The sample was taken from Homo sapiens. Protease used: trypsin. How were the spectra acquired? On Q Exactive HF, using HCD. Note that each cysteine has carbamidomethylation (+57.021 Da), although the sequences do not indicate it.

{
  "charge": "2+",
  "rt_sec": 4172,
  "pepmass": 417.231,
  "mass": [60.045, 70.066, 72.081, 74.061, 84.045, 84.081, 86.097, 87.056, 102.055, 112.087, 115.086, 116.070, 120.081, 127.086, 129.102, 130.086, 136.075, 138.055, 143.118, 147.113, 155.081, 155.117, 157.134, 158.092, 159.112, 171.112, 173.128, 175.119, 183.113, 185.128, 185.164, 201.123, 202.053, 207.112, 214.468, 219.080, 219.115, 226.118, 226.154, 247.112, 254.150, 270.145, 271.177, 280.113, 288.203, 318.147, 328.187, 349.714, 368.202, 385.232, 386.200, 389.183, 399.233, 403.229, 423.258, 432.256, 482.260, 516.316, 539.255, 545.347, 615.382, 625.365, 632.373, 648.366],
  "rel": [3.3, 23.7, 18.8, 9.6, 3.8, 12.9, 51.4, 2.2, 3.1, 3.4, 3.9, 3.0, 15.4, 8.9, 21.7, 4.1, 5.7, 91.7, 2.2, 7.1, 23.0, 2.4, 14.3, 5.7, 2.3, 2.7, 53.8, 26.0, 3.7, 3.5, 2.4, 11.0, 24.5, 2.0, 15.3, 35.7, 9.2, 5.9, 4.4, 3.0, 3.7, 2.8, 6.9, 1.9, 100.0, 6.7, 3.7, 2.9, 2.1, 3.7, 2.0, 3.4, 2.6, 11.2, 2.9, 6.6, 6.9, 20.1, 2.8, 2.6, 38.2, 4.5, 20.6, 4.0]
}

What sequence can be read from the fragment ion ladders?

The neutral mass is 832.447 Da for the 2+ precursor at m/z 417.231.

The y ladder begins at 19.018 (water plus a proton) and is read from the C-terminus:
y1 175.119: +156.101 = R
y2 288.203: +113.084 = L/I
y3 403.229: +115.026 = D
y4 516.316: +113.087 = L/I
y5 615.382: +99.066 = V
What remains between the final y ion and the whole peptide (MH+)? 218.07 = a gap that may be A + M(+15.99), or M + S (this step gives no order)

b ions: N-terminus first, starting mass one proton (1.007):
b2 219.080: +218.073 = a gap that may be A + M(+15.99), or M + S (this step gives no order)
b3 318.147: +99.067 = V

Result: <218.073>VLDLR, incomplete where a mass is shown. Mass does not tell L from I, so L stands for either.

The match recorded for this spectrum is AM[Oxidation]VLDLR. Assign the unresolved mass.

AM[Oxidation] accounts for the 218.073 gap (calc. 218.073).
The whole peptide comes to 832.448 Da, against 832.447 measured.

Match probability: 0.99
Peak assignments:
m/z 72.081: Imm-V
m/z 86.097: Imm-L/I
m/z 112.087: Imm-R-NH3
m/z 155.081: b(2)-CH4SO
m/z 158.092: y(1)-NH3
m/z 175.119: y(1)
m/z 219.080: b(2)
m/z 254.150: b(3)-CH4SO
m/z 271.177: y(2)-NH3
m/z 288.203: y(2)
m/z 318.147: b(3)
m/z 328.187: internal VLD
m/z 385.232: precursor-CH4SO++
m/z 386.200: y(3)-NH3
m/z 403.229: y(3)
m/z 482.260: b(5)-CH4SO
m/z 516.316: y(4)
m/z 615.382: y(5)